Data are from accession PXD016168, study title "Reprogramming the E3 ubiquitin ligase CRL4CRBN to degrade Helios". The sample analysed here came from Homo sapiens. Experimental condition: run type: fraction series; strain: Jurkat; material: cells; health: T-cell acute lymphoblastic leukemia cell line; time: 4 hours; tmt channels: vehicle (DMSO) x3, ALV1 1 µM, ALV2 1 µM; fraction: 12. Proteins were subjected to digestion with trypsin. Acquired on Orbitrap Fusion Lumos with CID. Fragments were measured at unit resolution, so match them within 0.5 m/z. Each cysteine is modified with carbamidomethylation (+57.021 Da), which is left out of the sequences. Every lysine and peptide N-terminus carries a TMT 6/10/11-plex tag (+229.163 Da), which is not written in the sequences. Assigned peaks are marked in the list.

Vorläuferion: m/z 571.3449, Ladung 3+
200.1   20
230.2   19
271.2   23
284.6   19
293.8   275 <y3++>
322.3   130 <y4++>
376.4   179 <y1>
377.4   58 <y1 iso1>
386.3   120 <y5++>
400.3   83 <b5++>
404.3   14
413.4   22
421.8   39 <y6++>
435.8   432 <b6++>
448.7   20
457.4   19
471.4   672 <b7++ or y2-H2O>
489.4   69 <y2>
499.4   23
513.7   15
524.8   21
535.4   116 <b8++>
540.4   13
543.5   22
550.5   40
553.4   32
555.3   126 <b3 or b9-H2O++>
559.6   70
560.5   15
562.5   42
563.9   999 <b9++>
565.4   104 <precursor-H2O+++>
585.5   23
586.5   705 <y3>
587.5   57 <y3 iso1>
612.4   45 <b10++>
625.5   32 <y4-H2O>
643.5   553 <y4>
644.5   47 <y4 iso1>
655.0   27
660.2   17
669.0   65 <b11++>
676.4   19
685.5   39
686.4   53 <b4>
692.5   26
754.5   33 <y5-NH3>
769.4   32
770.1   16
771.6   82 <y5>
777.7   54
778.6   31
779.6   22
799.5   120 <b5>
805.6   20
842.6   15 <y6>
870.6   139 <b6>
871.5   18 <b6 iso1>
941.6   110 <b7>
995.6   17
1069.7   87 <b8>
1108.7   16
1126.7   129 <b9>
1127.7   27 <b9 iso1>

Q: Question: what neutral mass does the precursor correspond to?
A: Using (m/z − 1.00728) × 3, the mass is 1711.013 Da.

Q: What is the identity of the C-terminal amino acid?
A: That is lysine (K).

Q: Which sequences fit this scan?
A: PEVMIAAQGPLK (firm, 99%)

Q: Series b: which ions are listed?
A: b4, b5, b6, b7, b8, b9, b10 and b11.